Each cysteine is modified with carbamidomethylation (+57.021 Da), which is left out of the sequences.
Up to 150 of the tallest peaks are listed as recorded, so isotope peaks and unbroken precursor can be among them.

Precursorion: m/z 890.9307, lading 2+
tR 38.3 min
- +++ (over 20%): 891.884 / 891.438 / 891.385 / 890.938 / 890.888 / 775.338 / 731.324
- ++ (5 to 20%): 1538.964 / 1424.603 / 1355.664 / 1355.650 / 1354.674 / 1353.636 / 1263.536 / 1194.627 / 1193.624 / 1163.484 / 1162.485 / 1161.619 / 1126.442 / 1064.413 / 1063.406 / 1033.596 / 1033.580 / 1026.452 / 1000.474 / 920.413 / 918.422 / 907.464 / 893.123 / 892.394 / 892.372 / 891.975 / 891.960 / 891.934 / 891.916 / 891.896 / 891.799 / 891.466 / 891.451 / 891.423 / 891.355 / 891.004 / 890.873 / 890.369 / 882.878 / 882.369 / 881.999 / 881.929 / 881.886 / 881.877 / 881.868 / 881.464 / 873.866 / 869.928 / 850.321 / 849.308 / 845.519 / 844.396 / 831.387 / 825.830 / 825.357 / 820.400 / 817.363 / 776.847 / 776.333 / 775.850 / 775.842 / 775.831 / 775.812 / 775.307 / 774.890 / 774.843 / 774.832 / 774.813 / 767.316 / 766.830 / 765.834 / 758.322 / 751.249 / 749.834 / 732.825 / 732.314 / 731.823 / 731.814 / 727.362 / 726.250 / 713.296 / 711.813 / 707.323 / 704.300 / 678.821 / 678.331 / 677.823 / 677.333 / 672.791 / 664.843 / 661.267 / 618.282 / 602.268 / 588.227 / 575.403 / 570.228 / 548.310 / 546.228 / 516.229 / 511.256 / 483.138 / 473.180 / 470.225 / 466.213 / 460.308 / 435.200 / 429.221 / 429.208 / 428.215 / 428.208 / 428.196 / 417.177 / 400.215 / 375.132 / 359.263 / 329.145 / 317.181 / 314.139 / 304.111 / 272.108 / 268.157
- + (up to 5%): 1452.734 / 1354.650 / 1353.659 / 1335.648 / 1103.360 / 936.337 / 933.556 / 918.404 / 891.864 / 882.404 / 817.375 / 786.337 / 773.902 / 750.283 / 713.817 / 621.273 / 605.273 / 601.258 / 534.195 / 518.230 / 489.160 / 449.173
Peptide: AAADVCCTSSNALTIVK
ID confidence: confident, 99%
PTMs: only the fixed ones; Formula: C72H125N21O27S2; Calculated mass: 1779.8495 Da; Bond coverage: 8 of 16; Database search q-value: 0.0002; Protein: Quinolinate synthase (NEF87_000739, A0ABY6HLR3); Residues: 119-135
Fragment ions: 329.15 = b4, 359.26 = y3, 400.22 = a5, 428.22 = b5, 460.31 = y4, 570.23 = b6-18, 677.33 = y12(2+), 775.85 = y14-17(2+), 845.52 = y8, 849.31 = b8, 881.93 = prec-18(2+), 882.40 = prec-17(2+), 936.34 = b9, 1033.60 = y10, 1193.62 = y11, 1335.65 = y12-18, 1353.64 = y12, 1354.65 = y12 isotope, 1355.65 = y12 2nd isotope, 1355.66 = y12 2nd isotope, 1452.73 = y13

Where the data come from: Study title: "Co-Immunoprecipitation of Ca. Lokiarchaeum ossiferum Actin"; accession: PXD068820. The sample under study is from Candidatus Lokiarchaeum ossiferum. Sample conditions: material: formaldehyde-crosslinked cell lysate; treatment: anti-Lokiactin antibody pull-down; extract: immunoprecipitation, on-bead digest. Digestion was done with trypsin. The data come from timsTOF HT.